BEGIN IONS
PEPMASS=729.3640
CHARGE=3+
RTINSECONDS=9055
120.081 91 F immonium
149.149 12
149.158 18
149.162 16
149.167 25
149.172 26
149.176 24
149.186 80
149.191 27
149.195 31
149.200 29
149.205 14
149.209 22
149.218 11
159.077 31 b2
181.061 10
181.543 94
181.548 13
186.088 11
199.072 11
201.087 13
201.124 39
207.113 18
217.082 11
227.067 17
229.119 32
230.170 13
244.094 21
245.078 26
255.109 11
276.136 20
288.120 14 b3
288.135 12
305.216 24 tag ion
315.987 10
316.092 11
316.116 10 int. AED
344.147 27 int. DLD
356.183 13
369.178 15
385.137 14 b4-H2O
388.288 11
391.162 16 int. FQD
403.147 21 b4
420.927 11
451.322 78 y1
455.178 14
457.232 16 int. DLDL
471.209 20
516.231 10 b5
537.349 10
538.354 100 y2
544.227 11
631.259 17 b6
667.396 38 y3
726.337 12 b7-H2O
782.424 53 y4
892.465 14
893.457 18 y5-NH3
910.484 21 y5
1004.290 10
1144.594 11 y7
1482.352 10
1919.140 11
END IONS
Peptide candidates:
1. SAEDLDLLNASFQDESK(tmtpro) (confident, 99%)
Formula: C87[13C]7H149N21[15N]2O36
Calculated mass: 2185.0711 Da
Precursor mass error: -0.4 ppm
Explained intensity: 41%
Taxon: Mus musculus
Precursor neutral mass: 2185.070 Da
Residues whose order the peaks leave open: S1-A2, L7-A10, S11-F12

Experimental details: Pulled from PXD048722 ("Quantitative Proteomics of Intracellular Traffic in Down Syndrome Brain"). The sample originates from Mus musculus. Conditions of this sample: strain: Ts65Dn x B6C3F1 offspring; material: cerebral cortex synaptic fraction; extract: Triton-insoluble synaptic fraction. Digestion enzyme: trypsin. The mass spectrometer was Orbitrap Fusion.